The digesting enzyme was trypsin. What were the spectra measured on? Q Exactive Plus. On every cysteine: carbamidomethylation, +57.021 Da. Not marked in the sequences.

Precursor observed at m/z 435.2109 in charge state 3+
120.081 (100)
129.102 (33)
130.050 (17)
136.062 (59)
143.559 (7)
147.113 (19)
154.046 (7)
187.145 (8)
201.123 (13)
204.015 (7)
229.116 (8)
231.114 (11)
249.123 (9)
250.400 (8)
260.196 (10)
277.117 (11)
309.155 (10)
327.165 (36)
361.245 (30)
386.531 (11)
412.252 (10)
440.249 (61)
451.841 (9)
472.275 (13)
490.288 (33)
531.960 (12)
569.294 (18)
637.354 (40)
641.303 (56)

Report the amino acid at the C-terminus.
Residue: lysine (K).

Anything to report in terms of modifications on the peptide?
Yes, specifically phosphorylation on S2.

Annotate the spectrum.
y1 at 147.11, y2 at 260.20, y3 at 361.25, y4 at 490.29, y5 at 637.35, y7(2+) at 440.25, y1-H2O at 129.10, y4-H2O at 472.28, b3-H3PO4 at 327.17, b5-H3PO4 at 569.29, EF-CO internal at 249.12, EF internal at 277.12, immonium F at 120.08

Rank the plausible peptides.
KS[+79.9663]ELEFETLK [99%]

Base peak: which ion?
The ion observed at m/z 120.081 is immonium F. It represents the immonium ion of phenylalanine.

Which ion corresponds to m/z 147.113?
That peak, m/z 147.113, is y1: the last residue (K), charge 1+.